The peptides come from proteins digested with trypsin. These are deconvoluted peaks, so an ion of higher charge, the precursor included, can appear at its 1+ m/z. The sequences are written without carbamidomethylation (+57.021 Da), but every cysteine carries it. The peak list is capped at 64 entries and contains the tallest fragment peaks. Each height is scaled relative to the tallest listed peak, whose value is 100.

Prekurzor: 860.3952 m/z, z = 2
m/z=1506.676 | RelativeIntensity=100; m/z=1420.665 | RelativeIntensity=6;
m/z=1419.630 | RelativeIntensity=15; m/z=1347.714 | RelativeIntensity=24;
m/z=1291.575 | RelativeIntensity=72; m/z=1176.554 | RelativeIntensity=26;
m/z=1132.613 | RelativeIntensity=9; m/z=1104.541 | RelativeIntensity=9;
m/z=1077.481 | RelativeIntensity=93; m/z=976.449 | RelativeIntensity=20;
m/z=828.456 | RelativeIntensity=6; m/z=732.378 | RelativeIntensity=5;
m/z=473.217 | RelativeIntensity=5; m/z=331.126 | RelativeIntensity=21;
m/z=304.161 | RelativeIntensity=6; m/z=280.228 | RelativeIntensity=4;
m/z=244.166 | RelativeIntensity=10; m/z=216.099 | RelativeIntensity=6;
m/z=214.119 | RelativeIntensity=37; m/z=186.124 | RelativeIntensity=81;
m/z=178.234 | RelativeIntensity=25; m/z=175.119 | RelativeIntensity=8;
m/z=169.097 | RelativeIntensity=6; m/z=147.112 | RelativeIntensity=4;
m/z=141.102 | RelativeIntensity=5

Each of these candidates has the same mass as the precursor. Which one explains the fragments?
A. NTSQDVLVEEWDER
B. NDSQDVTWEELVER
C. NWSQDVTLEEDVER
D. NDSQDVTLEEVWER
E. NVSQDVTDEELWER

E

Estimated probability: 99%
Peak labels: 175.119: y1; 186.124: a2; 214.119: b2; 216.099: int SQ; 304.161: y2; 331.126: int SQD; 473.217: y3-NH3; 732.378: y5; 976.449: y7; 1077.481: y8; 1176.554: y9; 1291.575: y10; 1419.630: y11; 1506.676: y12